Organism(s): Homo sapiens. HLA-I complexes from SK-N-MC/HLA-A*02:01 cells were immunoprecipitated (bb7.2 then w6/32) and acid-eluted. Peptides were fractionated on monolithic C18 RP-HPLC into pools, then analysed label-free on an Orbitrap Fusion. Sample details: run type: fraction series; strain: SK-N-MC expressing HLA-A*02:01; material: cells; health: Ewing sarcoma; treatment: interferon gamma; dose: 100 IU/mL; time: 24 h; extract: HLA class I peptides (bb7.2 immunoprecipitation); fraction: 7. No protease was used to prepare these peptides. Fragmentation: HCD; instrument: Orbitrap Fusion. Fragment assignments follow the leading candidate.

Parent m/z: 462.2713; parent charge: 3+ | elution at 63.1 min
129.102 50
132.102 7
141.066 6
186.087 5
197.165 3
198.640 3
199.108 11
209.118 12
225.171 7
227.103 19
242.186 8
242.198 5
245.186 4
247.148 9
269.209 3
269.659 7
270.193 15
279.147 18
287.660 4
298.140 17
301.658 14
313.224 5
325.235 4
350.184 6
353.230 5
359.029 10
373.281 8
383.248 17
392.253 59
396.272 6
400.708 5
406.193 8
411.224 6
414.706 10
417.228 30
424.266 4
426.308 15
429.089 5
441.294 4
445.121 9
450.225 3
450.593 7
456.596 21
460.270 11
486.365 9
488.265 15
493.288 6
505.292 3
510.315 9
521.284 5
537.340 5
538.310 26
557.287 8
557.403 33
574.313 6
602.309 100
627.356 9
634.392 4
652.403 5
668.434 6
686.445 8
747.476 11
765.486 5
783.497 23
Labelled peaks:
132.102 → y1 +L
245.186 → y2 +I
373.281 → y3 +K
486.365 → y4 +L
557.403 → y5 +A
686.445 → y6 +E
783.497 → y7 +P
392.253 → y7++
270.193 → b2 +RL
417.228 → b3 +M(+15.99)
209.118 → b3++
488.265 → b4 +A
602.309 → b5 +N
301.658 → b5++
350.184 → b6++ +P
414.706 → b7++ +E
450.225 → b8++ +A
627.356 → b11++ +LKI
668.434 → y6-H2O
765.486 → y7-H2O
383.248 → y7-H2O++
353.230 → b3-CH4SO
424.266 → b4-CH4SO
538.310 → b5-CH4SO
406.193 → b7-NH3++
242.198 → a2
460.270 → a4
574.313 → a5
456.596 → parent-NH3+++
186.087 → AN internal
199.108 → PE-CO internal
227.103 → PE internal
242.186 → LK internal
298.140 → PEA internal
313.224 → ALK internal
411.224 → PEAL internal
426.308 → ALKI internal
652.403 → PEALKI internal
Peptide matches:
  RLM(+15.99)ANPEALKIL	almost certain
Mods: oxidation on M3
Mass error: +0.9 ppm
Share of listed intensity explained: 73%
Cleavages seen: 10 of 11
Precursor neutral mass: 1383.792 Da